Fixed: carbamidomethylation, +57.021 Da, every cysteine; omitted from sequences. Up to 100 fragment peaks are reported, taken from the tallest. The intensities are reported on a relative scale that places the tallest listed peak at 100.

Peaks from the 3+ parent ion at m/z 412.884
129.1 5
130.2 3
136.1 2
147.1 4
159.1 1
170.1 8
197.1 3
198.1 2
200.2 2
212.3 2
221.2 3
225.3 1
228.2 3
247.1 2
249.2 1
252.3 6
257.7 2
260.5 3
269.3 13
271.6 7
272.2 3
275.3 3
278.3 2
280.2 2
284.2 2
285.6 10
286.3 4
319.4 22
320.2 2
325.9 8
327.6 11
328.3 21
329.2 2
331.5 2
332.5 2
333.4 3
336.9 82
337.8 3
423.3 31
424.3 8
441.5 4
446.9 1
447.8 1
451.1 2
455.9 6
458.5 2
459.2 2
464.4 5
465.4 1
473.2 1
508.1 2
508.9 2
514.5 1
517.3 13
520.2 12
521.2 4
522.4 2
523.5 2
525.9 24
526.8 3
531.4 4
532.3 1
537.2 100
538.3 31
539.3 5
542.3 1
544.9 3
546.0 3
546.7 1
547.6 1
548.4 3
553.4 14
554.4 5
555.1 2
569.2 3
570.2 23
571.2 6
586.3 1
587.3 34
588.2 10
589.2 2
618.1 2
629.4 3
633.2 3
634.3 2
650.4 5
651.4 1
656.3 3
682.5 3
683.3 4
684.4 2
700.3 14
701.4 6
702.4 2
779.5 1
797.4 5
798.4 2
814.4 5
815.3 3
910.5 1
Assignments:
y1: 147.1
y3: 423.3
y4: 537.2
y4²⁺: 269.3
y5: 650.4
y8²⁺: 525.9
b4: 587.3
b5: 700.3
b6: 814.4
b7²⁺: 464.4
y1-H2O: 129.1
y4-NH3: 520.2
b4-NH3: 570.2
b4-NH3²⁺ or b4-H2O²⁺: 285.6
y3 M+1: 424.3
y4-NH3 M+1: 521.2
y4 M+1: 538.3
b4-NH3 M+1: 571.2
b4 M+1: 588.2
y5 M+1: 651.4
b5 M+1: 701.4
b6 M+1: 815.3
First choice: WRDEINIYK, 0.99
Mods: none
Elemental formula: C57H85N15O16
Calculated mass: 1235.6299 Da
Explained intensity: 50%
Cleavages seen: 6 of 8
Residues the ladder does not order: R2-E4

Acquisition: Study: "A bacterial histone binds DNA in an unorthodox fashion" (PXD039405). Experimental condition: organism: Bdellovibrio bacteriovorus; material: cells; extract: sucrose gradient top fraction (soluble cytosolic proteins); method: LTQ Orbitrap Velos, CID, 120 min stepped gradient. The proteins had been digested by trypsin. The method of fragmentation was CID. Expect fragment mass errors of up to 0.5 m/z.